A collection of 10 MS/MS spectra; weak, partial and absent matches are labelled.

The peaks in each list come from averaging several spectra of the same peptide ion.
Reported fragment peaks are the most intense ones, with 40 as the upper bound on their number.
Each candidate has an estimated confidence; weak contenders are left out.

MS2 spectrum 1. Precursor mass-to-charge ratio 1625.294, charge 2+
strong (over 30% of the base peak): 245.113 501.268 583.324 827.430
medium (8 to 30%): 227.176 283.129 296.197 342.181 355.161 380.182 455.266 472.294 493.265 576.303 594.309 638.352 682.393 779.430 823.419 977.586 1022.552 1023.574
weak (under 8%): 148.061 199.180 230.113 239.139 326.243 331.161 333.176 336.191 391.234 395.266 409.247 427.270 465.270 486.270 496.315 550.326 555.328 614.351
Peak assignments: 333.176 [y3 +ADK], 501.268 [y5 +PA], 614.351 [y6 +I], 245.113 [y2-NH3], 355.161 [PAAD internal]
Possible identities:
1. GLEMGTVYHALGSQIDVVEM(+15.99)FDQVIPAADK (confidence 30%)
2. GLEM(+15.99)GTVYHALGSQIDVVEMFDQVIPAADK (confidence 25%)
3. SGTLPVHQIVGMGEAYRIAKEEM(+15.99)ATEMER (confidence 10%)

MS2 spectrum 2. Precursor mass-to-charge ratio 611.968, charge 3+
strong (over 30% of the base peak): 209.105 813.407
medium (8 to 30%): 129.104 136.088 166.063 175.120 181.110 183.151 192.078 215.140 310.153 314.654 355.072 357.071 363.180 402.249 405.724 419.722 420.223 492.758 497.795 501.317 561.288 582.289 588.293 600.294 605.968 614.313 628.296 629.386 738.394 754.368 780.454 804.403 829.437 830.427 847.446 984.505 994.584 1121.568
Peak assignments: 175.120 [y1 +R], 402.249 [y3 +LN], 501.317 [y4 +V], 847.446 [y6 +W(+31.99)Q], 984.505 [y7 +H], 492.758 [y7++], 1121.568 [y8 +H], 561.288 [y8++], 813.407 [y12++], 588.293 [y13+++ +H], 209.105 [b2 +AH], 310.153 [b3 +T], 830.427 [y6-NH3], 754.368 [y11-NH3++], 804.403 [y12-H2O++], 181.110 [a2], 605.968 [prec-H2O+++]
Possible identities:
1. AHTQQFHHW(+31.99)QVLNR (confidence 99%)
Calculated monoisotopic mass: 1832.8819 Da
Matched intensity: 52%

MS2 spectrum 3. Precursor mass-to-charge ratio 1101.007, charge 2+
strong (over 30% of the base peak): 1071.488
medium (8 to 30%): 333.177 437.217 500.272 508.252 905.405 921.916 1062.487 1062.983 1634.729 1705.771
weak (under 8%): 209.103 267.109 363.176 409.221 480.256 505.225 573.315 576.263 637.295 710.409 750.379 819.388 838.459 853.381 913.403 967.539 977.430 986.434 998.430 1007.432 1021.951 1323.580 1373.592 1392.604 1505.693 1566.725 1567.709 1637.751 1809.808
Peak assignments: 333.177 [y3 +GEK], 505.225 [y5 +GD], 576.263 [y6 +A], 437.217 [b4], 508.252 [b5 +A], 637.295 [b6 +E], 750.379 [b7 +I], 409.221 [a4], 480.256 [a5]
Possible identities:
1. VAEHAEIC(+57.02)GRCVSNVAGDGEK (confidence 90%)
Calculated monoisotopic mass: 2200.0001 Da
Matched intensity: 18%

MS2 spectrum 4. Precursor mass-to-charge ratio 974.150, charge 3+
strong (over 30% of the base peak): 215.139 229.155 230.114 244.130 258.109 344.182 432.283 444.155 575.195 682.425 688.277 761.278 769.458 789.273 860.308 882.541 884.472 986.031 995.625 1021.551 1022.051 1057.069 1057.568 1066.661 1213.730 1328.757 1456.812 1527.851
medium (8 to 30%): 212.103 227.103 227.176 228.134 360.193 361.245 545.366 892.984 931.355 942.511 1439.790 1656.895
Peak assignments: 361.245 [y3 +TLK], 432.283 [y4 +A], 545.366 [y5 +I], 682.425 [y6 +H], 769.458 [y7 +S], 882.541 [y8 +I], 995.625 [y9 +L], 1066.661 [y10 +A], 1213.730 [y11 +F], 1328.757 [y12 +D], 1456.812 [y13 +Q], 1527.851 [y14 +A], 1656.895 [y15 +E], 892.984 [y16++ +Q], 942.511 [y17++ +V], 986.031 [y18++ +S], 1021.551 [y19++ +A], 1057.069 [y20++ +A], 230.114 [b2 +QT], 1439.790 [y13-NH3], 884.472 [y16-NH3++], 212.103 [b2-H2O], 444.155 [b5-NH3], 575.195 [b6-NH3], 688.277 [b7-NH3], 215.139 [TL internal], 227.176 [LI internal], 228.134 [VQ internal], 258.109 [QE internal], 1022.051 [y19++ M+1], 1057.568 [y20++ M+1]
Possible identities:
1. QTGCAMLCAASVQEAQDFALISHIATLK (confidence 99%)
Calculated monoisotopic mass: 2919.4293 Da
Matched intensity: 78%

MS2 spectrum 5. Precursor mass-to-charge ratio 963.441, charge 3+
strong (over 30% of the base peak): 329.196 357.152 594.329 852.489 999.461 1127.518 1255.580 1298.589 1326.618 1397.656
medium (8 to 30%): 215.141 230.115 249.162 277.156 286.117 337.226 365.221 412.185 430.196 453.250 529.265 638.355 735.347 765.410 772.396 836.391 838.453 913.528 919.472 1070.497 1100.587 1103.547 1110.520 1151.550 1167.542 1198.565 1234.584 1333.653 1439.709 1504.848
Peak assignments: 329.196 [y3 +PGR], 735.347 [y6 +YNE], 836.391 [y7 +T], 999.461 [y8 +Y], 1070.497 [y9 +A], 1127.518 [y10 +G], 1198.565 [y11 +A], 1255.580 [y12 +G], 1326.618 [y13 +A], 1439.709 [y14 +I]
Possible identities:
1. AGNAQTTGD(+43.99)LAGANYIAGAGAYTYNEPGR (confidence 90%)
Calculated monoisotopic mass: 2887.3009 Da
Matched intensity: 34%

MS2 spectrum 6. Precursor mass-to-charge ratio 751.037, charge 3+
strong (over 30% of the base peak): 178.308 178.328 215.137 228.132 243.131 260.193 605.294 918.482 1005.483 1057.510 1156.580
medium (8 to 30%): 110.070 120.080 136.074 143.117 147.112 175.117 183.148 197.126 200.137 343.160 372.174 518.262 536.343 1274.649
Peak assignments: 147.112 [y1 +K], 260.193 [y2 +L], 536.343 [y4 +YL], 1057.510 [y9], 1156.580 [y10 +V], 243.131 [b2 +LE], 372.174 [b3 +E], 215.137 [a2], 110.070 [imm(H)], 120.080 [imm(F)], 136.074 [imm(Y)]
Possible identities:
1. LEEIQECHLVSGDFDYLLK (confidence 90%)
Calculated monoisotopic mass: 2250.0878 Da
Matched intensity: 48%

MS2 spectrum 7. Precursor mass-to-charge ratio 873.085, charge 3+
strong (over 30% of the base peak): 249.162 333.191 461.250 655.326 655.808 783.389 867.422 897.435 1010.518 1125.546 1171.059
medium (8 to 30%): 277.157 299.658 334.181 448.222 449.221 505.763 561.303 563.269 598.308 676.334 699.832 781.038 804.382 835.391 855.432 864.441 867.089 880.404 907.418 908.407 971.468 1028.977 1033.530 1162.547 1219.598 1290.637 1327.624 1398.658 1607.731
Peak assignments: 333.191 [y3 +SAR], 461.250 [y4 +Q], 598.308 [y5 +H], 299.658 [y5++], 655.326 [y6 +G], 783.389 [y7 +Q], 897.435 [y8 +N], 449.221 [y8++], 1010.518 [y9 +I], 505.763 [y9++], 1125.546 [y10 +D], 1327.624 [y11 +W(+15.99)], 1398.658 [y12 +A], 699.832 [y12++], 907.418 [y16++], 971.468 [y17++ +K], 1028.977 [y18++ +D], 1171.059 [y21++ +GNL], 781.038 [y21+++], 835.391 [y22+++ +Y], 277.157 [b2 +LY], 334.181 [b3 +G], 448.222 [b4 +N], 561.303 [b5 +L], 676.334 [b6 +D], 1033.530 [b9 +KTQ], 1219.598 [b11 +AD], 1290.637 [b12 +A], 1607.731 [b14 +W(+15.99)D], 804.382 [b14++], 880.404 [y8-NH3], 655.808 [y11-NH3++], 1162.547 [y21-NH3++], 249.162 [a2], 867.089 [prec-H2O+++], 867.422 [prec-NH3+++]
Possible identities:
1. LYGNLDKTQADAW(+15.99)DINQGHQSAR (confidence 99%)
Calculated monoisotopic mass: 2616.2317 Da
Matched intensity: 94%

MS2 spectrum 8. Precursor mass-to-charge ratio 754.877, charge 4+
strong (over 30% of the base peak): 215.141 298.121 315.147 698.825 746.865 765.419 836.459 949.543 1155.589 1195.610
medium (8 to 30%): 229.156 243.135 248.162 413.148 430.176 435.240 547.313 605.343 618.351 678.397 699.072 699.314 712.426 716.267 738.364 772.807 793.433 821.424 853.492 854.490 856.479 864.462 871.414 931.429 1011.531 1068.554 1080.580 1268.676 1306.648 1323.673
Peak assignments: 871.414 [b8]
Possible identities:
1. GGVHFLMEVDMDTALGKLQEQNIDSLR (confidence 60%)

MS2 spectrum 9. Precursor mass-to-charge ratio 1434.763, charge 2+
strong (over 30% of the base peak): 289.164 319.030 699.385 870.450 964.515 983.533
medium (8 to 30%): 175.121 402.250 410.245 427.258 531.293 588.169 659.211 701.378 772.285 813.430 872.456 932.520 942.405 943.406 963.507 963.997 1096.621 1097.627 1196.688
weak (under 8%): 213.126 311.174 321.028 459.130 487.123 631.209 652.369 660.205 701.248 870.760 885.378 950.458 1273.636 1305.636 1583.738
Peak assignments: 175.121 [y1 +R], 289.164 [y2 +N], 402.250 [y3 +I], 531.293 [y4 +E], 699.385 [y6 +PA], 813.430 [y7 +N], 870.450 [y8 +G], 983.533 [y9 +L], 1096.621 [y10 +L], 1097.627 [y10 M+1]
Possible identities:
1. TVKAAAIC(+57.02)AERGIATC(+57.02)VLLGNPAEINR (confidence 90%)
Calculated monoisotopic mass: 2867.5110 Da
Matched intensity: 52%

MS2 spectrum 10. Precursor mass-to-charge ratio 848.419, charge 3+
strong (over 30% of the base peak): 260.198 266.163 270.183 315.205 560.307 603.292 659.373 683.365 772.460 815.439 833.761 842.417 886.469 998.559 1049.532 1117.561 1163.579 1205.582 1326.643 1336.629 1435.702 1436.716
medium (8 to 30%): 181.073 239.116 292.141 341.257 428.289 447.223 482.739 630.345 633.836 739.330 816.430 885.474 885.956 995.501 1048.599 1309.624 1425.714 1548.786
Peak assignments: 447.223 [y4], 560.307 [y5 +L], 659.373 [y6 +V], 772.460 [y7 +I], 266.163 [b2 +HK], 482.739 [b8++], 1336.629 [b12], 739.330 [b13-H2O++], 842.417 [prec-H2O+++]
Possible identities:
1. HKAEYTPHVDTGD(+43.99)YIIVLNADK (confidence 90%)
Calculated monoisotopic mass: 2542.2340 Da
Matched intensity: 18%

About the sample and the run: The sample originates from Escherichia coli. Precursor fragmentation: HCD.